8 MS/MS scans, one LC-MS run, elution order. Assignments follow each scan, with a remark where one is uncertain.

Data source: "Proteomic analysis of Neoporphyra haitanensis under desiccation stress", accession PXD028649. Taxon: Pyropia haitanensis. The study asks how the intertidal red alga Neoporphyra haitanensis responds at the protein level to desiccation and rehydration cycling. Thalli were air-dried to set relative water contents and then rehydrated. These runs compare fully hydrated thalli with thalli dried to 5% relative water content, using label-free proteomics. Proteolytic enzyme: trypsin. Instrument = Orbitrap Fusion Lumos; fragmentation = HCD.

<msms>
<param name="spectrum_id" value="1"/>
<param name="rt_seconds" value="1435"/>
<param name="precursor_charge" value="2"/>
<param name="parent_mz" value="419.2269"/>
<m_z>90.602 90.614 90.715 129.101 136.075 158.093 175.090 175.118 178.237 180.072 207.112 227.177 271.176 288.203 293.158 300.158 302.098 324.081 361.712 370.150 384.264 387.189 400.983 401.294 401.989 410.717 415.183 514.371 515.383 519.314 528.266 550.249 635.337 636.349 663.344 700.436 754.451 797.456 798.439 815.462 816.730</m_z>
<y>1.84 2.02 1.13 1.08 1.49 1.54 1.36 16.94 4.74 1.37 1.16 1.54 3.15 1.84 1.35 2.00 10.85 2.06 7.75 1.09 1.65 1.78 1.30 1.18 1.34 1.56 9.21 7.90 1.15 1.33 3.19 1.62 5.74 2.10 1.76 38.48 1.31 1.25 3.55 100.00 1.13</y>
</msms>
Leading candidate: DGEIILR with a sodium ion in place of a proton (+21.982 Da) (unlocalised)
Estimated probability: 90%
Assignments: 158.093 (y1-NH3), 175.118 (y1), 271.176 (y2-NH3), 288.203 (y2), 300.158 (int. GEI), 324.081 (b3), 384.264 (y3-NH3), 410.717 (precursor-NH3²⁺), 514.371 (y4), 550.249 (b5), 700.436 (y6)

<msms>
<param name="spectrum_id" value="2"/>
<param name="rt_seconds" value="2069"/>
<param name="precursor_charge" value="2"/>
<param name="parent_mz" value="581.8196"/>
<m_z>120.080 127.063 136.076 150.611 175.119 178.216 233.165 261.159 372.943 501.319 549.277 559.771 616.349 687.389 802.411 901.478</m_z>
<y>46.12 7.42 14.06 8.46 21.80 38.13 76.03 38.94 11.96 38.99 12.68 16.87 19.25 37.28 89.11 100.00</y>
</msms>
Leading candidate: FLVDADGAVVR with an M+1 precursor
Estimated probability: 99%
PTMs: none
Molecular formula: C52H84N14O16
Theoretical neutral mass: 1160.6190 Da
Cleavages seen: 6 of 10
Assignments: 120.080 (imm. F), 175.119 (y1), 233.165 (a2), 261.159 (b2), 501.319 (y5), 616.349 (y6), 687.389 (y7), 802.411 (y8), 901.478 (y9)

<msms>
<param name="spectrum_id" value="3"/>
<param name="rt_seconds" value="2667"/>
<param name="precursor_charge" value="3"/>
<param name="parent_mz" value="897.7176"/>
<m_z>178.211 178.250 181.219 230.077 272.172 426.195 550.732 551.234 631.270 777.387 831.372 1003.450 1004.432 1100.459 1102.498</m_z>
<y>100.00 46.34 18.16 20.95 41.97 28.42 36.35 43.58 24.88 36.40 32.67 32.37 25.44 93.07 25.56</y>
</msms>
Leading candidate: DNLTLWSSSDADVDAPGDAEDDEPR with an M+1 precursor
Estimated probability: 60%
Assignments: 230.077 (b2), 272.172 (y2), 426.195 (b4-H2O), 550.732 (y10²⁺), 551.234 (y10²⁺ isotope), 631.270 (y5), 1100.459 (y10)

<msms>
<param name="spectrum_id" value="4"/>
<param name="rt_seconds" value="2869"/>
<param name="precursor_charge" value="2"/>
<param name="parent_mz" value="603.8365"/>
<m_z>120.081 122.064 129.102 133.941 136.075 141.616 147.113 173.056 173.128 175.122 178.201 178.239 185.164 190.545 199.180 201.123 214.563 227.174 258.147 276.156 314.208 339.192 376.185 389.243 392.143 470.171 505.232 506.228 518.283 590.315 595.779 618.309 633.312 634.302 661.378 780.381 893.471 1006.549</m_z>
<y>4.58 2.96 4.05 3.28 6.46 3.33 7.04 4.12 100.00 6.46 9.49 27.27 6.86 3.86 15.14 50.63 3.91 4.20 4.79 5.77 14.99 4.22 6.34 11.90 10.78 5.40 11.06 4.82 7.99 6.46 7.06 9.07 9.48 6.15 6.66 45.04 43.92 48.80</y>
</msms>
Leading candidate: TVILFDEIEK
Estimated probability: 99%
PTMs: none
Molecular formula: C56H91N11O18
Theoretical neutral mass: 1205.6544 Da
Error: +3.4 ppm
Cleavages seen: 8 of 9
Specificity: one end was not made by the enzyme
Assignments: 120.081 (imm. F), 129.102 (y1-H2O), 147.113 (y1), 173.128 (a2), 199.180 (int. IL-CO), 201.123 (b2), 227.174 (int. IL), 258.147 (y2-H2O), 276.156 (y2), 314.208 (b3), 389.243 (y3), 505.232 (int. LFDE), 518.283 (y4), 633.312 (y5), 780.381 (y6), 893.471 (y7), 1006.549 (y8)

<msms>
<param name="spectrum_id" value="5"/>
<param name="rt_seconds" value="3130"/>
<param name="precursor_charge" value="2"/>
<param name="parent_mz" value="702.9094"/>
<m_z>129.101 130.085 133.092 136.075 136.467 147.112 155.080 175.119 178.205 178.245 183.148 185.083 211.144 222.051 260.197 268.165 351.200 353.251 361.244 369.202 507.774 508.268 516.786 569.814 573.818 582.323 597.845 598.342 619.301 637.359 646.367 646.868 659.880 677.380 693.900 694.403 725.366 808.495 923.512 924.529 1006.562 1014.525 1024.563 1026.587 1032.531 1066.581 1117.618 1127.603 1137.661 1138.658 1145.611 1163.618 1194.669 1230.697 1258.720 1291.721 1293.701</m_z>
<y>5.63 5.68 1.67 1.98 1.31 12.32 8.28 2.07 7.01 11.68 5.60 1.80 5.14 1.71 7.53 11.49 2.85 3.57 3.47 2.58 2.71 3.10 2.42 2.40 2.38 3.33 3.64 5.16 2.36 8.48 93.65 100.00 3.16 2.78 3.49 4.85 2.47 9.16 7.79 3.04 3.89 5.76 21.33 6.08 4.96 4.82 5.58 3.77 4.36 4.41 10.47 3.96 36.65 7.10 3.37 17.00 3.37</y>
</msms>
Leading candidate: IPGLTDLQIATLK + a sodium ion in place of a proton (+21.982 Da) (site open)
Estimated probability: 90%
Assignments: 129.101 (y1-H2O), 130.085 (y1-NH3), 147.112 (y1), 155.080 (int. PG), 183.148 (a2), 211.144 (b2), 260.197 (y2), 268.165 (b3), 361.244 (y3), 597.845 (y11²⁺), 598.342 (y11²⁺ isotope), 619.301 (b6), 637.359 (y12-H2O²⁺), 646.367 (y12²⁺), 646.868 (y12²⁺ isotope), 693.900 (precursor-H2O²⁺), 694.403 (precursor-NH3²⁺), 923.512 (y8), 1006.562 (y9-H2O), 1024.563 (y9), 1117.618 (a11), 1127.603 (b11-H2O), 1137.661 (y10), 1138.658 (y10 isotope), 1145.611 (b11), 1194.669 (y11), 1258.720 (b12), 1291.721 (y12)

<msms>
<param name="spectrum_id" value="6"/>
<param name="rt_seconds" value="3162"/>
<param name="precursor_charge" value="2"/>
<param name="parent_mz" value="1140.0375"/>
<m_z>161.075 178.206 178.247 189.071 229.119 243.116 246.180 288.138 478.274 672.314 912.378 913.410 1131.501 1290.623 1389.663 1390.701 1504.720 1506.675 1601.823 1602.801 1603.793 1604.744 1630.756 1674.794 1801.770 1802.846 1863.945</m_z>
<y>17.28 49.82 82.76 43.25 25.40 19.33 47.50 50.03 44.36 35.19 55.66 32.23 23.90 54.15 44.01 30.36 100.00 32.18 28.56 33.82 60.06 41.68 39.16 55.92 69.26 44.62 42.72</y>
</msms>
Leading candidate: GMVESTAVDVSMTTVVGDTMVK with a sodium ion in place of a proton (+21.982 Da); the site is not settled
Estimated probability: 40%
Assignments: 161.075 (a2), 189.071 (b2), 229.119 (int. VE), 246.180 (y2), 288.138 (b3), 478.274 (y4), 672.314 (y6), 1131.501 (precursor-NH3²⁺), 1290.623 (y12), 1389.663 (y13), 1504.720 (y14), 1603.793 (y15), 1674.794 (y16), 1801.770 (b18)

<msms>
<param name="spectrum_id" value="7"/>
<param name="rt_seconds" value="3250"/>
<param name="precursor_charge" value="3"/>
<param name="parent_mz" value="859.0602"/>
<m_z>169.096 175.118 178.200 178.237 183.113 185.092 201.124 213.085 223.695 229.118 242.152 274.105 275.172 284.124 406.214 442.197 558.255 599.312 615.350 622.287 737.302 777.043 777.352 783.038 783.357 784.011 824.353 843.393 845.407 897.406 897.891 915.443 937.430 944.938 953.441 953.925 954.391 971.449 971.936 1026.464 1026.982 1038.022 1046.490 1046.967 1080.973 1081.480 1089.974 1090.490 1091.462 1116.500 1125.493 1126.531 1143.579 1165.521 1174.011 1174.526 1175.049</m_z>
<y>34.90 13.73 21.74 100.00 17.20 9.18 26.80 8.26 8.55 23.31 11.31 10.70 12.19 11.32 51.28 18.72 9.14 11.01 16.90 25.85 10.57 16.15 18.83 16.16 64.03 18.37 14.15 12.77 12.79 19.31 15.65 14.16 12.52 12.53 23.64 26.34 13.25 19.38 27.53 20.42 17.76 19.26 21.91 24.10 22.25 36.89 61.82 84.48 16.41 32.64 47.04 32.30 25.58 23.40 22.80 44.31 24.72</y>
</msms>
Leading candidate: IDPASGEIAGVFVSEQLSDTDMGAK + a calcium ion in place of two protons (+37.947 Da) (site open)
Estimated probability: 40%
Assignments: 201.124 (a2), 229.118 (b2), 242.152 (int. IAG), 274.105 (int. SGE), 275.172 (y3), 284.124 (int. DPA), 406.214 (y4), 442.197 (int. PASGE), 622.287 (y6), 737.302 (y7), 824.353 (y8), 937.430 (y9), 953.441 (y18²⁺), 1080.973 (y21-H2O²⁺), 1081.480 (y21-NH3²⁺), 1089.974 (y21²⁺), 1116.500 (y22-H2O²⁺), 1125.493 (y22²⁺), 1165.521 (y23-NH3²⁺), 1174.011 (y23²⁺)

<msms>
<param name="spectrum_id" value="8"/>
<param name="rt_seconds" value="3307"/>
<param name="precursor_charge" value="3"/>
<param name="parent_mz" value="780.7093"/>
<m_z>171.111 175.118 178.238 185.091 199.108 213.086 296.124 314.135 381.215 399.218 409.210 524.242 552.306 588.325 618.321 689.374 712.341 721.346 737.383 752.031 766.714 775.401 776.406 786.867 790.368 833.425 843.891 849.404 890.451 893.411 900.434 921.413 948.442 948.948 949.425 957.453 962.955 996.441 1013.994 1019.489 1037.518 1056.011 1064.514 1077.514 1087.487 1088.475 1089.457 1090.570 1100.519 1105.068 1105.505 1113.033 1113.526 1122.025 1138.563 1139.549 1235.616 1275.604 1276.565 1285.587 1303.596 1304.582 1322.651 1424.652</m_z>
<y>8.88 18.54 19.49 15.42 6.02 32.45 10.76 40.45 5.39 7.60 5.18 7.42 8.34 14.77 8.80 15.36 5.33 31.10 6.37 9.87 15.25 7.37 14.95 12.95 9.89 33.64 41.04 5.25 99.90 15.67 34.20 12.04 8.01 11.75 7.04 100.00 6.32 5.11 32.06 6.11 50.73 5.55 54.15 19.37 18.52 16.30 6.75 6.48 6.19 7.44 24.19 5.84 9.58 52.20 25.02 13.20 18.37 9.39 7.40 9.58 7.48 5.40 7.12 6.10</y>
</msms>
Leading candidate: no confident match